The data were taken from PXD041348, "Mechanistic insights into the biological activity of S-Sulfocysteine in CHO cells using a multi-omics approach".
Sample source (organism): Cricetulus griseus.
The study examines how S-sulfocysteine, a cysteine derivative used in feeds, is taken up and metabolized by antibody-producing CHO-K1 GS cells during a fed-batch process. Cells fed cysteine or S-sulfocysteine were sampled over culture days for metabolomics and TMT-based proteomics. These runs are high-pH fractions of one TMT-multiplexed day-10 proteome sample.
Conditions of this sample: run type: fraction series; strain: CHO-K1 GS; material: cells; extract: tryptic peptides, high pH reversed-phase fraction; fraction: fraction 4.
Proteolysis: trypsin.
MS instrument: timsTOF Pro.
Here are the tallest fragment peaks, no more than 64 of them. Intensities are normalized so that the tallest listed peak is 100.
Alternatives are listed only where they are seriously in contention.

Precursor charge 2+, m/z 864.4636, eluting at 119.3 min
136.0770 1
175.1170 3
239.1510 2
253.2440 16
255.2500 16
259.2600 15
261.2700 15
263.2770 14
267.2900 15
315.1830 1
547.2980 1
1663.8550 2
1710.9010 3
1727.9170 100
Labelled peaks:
y(1) 175.12
y(4) 547.30
p 1727.92
Peptide: (tmtpro)-FLTC(cam)INQPQFR
Probability: 0.60
Next best: none close
Observed mass: 1726.913 Da